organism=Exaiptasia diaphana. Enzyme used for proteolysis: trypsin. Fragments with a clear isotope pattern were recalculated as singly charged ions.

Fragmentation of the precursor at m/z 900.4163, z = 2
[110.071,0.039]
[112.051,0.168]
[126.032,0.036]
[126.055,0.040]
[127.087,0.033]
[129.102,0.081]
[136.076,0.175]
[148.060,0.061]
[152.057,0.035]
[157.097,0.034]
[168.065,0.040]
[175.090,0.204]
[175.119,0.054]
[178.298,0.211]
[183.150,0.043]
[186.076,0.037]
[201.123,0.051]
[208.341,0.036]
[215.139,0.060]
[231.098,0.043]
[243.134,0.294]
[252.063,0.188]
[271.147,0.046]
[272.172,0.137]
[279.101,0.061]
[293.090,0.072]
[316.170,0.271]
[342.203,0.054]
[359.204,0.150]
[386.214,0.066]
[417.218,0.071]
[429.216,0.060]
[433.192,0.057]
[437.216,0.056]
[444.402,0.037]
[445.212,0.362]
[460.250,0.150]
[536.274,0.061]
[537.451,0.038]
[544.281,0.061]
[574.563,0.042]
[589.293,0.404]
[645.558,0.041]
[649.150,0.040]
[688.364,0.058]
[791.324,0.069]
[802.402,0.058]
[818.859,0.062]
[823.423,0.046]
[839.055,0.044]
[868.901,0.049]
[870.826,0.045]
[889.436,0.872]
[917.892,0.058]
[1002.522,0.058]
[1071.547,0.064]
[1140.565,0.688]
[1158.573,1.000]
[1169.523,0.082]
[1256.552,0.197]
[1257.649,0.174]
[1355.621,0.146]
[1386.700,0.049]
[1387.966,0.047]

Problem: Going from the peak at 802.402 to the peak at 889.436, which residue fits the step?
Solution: Gap of 87.034 observed, consistent with residue mass 87.032 for serine (S).

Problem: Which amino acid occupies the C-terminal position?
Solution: R, arginine.

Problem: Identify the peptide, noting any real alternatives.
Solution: AMIEVSS[+79.9663]LSNVETSPR, 0.99

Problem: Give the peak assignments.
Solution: {"a2": 175.090, "y1": 175.119, "int(LS)": 201.123, "int(IE-CO)": 215.139, "int(ET)": 231.098, "int(IE)": 243.134, "y2": 272.172, "b3": 316.170, "int(IEV)": 342.203, "y3": 359.204, "a4": 417.218, "b4": 445.212, "y4": 460.250, "y10-H3PO4^2+": 536.274, "b5": 544.281, "y5": 589.293, "y6": 688.364, "y7": 802.402, "y8": 889.436, "y9": 1002.522, "y10-H3PO4": 1071.547, "y11-H3PO4": 1158.573, "y10": 1169.523, "y11": 1256.552, "y12-H3PO4": 1257.649, "y12": 1355.621, "y13-H3PO4": 1386.700}

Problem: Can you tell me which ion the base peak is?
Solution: m/z 1158.573 is y11-H3PO4: the last 11 residues (SSLSNVETSPR), charge 1+ after loss of phosphoric acid.

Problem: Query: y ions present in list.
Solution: y1, y2, y3, y4, y5, y6, y7, y8, y9, y10, y11 and y12.

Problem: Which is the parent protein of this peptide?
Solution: Major facilitator superfamily domain-containing protein 12-like (A0A913YMJ6), residues 251 to 266.